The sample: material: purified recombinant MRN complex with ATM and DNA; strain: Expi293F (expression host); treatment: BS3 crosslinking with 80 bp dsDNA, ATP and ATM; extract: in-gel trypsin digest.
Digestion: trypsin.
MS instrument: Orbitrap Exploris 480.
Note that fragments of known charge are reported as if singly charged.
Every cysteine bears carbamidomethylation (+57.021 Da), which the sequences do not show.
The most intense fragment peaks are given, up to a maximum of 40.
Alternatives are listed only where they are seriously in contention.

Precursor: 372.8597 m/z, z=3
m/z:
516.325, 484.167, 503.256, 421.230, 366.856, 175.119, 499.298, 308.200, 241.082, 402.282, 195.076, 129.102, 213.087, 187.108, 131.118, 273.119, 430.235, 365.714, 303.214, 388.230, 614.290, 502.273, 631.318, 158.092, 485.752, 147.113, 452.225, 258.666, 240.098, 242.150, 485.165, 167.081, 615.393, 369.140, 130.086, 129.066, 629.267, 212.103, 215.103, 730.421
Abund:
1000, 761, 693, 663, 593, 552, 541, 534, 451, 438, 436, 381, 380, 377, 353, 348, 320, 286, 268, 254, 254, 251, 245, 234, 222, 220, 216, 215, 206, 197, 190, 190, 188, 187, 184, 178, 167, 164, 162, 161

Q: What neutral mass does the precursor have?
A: It comes to 1115.557 Da, via (m/z − 1.00728) × 3.

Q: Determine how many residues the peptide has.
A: It has 9 residues.

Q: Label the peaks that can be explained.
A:
129.102	y1-H2O
130.086	y1-NH3
147.113	y1
187.108	int DV-CO
215.103	int DV
240.098	b2-H2O
241.082	b2-NH3
258.666	y4++
303.214	y2
308.200	y5++
365.714	y6++
366.856	precursor-H2O+++
369.140	b3-H2O
402.282	y3
421.230	y7-H2O++
430.235	y7++
484.167	b4-H2O
485.752	y8-H2O++
499.298	y4-NH3
516.325	y4
615.393	y5
730.421	y6

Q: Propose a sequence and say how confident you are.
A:
#1 QEEDVNVRK 99%